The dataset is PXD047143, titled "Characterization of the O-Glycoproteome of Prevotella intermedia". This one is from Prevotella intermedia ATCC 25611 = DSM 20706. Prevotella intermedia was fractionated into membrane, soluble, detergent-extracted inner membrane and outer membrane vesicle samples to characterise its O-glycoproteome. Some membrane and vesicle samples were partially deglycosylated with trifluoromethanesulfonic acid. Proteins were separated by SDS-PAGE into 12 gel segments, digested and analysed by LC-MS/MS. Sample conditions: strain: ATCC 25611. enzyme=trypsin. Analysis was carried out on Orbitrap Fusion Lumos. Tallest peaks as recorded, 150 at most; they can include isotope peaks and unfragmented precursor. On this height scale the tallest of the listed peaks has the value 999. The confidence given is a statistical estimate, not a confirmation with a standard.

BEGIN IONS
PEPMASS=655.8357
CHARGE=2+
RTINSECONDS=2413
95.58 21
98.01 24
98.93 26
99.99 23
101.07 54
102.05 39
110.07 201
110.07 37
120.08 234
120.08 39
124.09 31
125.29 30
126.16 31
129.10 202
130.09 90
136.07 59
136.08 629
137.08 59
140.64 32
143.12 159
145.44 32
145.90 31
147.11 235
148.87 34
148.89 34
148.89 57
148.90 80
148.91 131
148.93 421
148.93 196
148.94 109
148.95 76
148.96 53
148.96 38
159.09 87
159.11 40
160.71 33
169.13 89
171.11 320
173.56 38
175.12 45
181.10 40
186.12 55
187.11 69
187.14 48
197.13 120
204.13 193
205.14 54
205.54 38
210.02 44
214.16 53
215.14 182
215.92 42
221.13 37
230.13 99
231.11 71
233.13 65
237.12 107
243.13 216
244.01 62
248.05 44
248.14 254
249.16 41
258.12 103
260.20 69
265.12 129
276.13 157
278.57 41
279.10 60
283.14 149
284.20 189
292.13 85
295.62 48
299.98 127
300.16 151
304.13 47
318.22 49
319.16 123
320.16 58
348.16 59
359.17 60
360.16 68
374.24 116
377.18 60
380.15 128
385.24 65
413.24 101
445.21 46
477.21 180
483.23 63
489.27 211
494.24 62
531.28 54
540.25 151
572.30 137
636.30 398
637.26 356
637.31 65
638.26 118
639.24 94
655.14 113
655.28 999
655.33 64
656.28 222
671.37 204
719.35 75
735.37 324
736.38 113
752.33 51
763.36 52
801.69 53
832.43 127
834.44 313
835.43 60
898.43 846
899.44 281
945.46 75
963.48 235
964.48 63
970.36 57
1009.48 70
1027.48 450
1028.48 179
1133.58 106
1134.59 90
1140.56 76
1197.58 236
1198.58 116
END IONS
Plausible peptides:
#1 LGLEYVM[Oxidation]DNIK (confidence 0.50)
#2 IGLEYVM[Oxidation]DNIK (confidence 0.50)
The sequence fits with Ile and with Leu.
Interpreted peaks (top candidate): imm E = 102.05, y1-H2O = 129.10, y1-NH3 = 130.09, imm Y = 136.08, imm Y isotope = 137.08, a2 = 143.12, y1 = 147.11, b2 = 171.11, y2 = 260.20, b3 = 284.20, GLE internal = 300.16, y3 = 374.24, a4 = 385.24, b4 = 413.24, y4 = 489.27, y5-CH4SO = 572.30, y5 = 636.30, y6-CH4SO = 671.37, y6 = 735.37, y6 isotope = 736.38, y7-CH4SO = 834.44, y7-CH4SO isotope = 835.43, y7 = 898.43, y7 isotope = 899.44, y8-CH4SO = 963.48, y8-CH4SO isotope = 964.48, y8 = 1027.48, y8 isotope = 1028.48, y10-CH4SO = 1133.58, y10-CH4SO isotope = 1134.59, y9 = 1140.56, y10 = 1197.58, y10 isotope = 1198.58